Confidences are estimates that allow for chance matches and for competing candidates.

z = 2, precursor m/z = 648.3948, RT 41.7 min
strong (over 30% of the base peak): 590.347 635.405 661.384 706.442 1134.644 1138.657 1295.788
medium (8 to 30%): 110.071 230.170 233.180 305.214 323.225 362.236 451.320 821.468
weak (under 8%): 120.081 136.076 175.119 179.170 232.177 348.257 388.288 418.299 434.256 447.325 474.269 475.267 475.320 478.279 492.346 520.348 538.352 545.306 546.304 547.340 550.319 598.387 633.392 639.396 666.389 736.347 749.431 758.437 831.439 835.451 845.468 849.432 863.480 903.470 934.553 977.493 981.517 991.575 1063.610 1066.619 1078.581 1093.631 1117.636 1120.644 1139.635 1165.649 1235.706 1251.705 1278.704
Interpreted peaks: 451.320 y1 +K[TMTpro], 538.352 y2 +S, 635.405 y3 +P, 706.442 y4 +A, 821.468 y5 +D, 934.553 y6 +L, 362.236 b1 +[TMTpro]-G, 475.320 b2 +L, 590.347 b3 +D, 661.384 b4 +A, 758.437 b5 +P, 845.468 b6 +S, 447.325 a2, 633.392 a4, 1295.788 p, 305.214 cleaved tag
Call: [TMTpro]-GLDAPSK[TMTpro], probability 99%
PTMs: a TMTpro tag on the N-terminus and a TMTpro tag on K7 | Formula: C45[13C]14H100N10[15N]4O17 | Theoretical neutral mass: 1294.7742 Da | Error: +0.7 ppm | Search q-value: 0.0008 | Precursor neutral mass: 1294.775 Da

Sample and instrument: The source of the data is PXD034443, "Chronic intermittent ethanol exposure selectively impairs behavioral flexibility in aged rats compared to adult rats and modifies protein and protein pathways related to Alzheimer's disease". Taxonomy: Rattus norvegicus. Sample conditions: material: hippocampus; time: aged (70 weeks old at start); tmt mix: ethanol gavage and water gavage rats; fraction: 4. Protein digestion was performed with trypsin. Measured on Q Exactive HF.